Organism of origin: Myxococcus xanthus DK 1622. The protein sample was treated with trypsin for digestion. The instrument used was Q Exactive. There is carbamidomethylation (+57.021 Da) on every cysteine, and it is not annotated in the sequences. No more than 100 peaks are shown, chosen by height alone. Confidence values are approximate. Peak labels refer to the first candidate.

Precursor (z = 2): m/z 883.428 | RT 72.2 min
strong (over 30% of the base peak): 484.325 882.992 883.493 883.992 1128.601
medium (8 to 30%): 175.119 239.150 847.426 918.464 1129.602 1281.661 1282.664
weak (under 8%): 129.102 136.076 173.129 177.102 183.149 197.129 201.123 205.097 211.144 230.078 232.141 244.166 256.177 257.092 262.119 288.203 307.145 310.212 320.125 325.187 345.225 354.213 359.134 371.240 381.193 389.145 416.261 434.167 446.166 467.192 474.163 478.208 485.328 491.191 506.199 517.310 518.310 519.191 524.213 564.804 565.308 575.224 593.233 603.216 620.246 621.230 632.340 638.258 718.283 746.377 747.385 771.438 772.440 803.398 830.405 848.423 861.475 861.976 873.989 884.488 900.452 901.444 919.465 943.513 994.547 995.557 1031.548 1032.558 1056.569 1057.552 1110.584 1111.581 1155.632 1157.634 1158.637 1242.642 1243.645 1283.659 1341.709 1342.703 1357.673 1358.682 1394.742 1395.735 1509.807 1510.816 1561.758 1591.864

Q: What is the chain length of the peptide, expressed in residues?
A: The peptide has 17 residues.

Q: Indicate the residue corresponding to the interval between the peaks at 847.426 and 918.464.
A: Between the peaks lies a gap of 71.038, matching alanine (A), for which the residue mass is 71.037.

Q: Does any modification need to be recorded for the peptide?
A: No, nothing to report.

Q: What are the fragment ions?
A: y1 at 175.119, a2 at 177.102, int. PI-CO at 183.149, b2 at 205.097, int. PI at 211.144, int. DN at 230.078, y2 at 232.141, b3 at 262.119, int. GFD at 320.125, int. NPI at 325.187, y3 at 345.225, y4 at 416.261, int. GFDN at 434.167, int. FGFD at 467.192, b5-H2O at 506.199, y5 at 517.310, y5 iso1 at 518.310, b5 at 524.213, y11 2+ at 564.804, y11 2+ iso1 at 565.308, b6-H2O at 620.246, b6-NH3 at 621.230, y6 at 632.340, b6 at 638.258, b7-NH3 at 718.283, y7 at 746.377, y7 iso1 at 747.385, y8-NH3 at 830.405, y8 at 847.426, y8 iso1 at 848.423, y9-H2O at 900.452, y9-NH3 at 901.444, y9 at 918.464, y9 iso1 at 919.465, y10 at 1031.548, y10 iso1 at 1032.558, y11-H2O at 1110.584, y11-H2O iso1 at 1111.581, y11 at 1128.601, y11 iso1 at 1129.602, y12 at 1242.642, y12 iso1 at 1243.645, y13 at 1357.673, y13 iso1 at 1358.682, y15 at 1561.758

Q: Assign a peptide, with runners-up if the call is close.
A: GFGFDNPIATNDTALGR
Reliability: 0.99

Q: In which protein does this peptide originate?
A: OmpA domain protein (MXAN_2090, Q1DAK4), residues 576 to 592.

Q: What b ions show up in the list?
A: b2, b3, b5 and b6.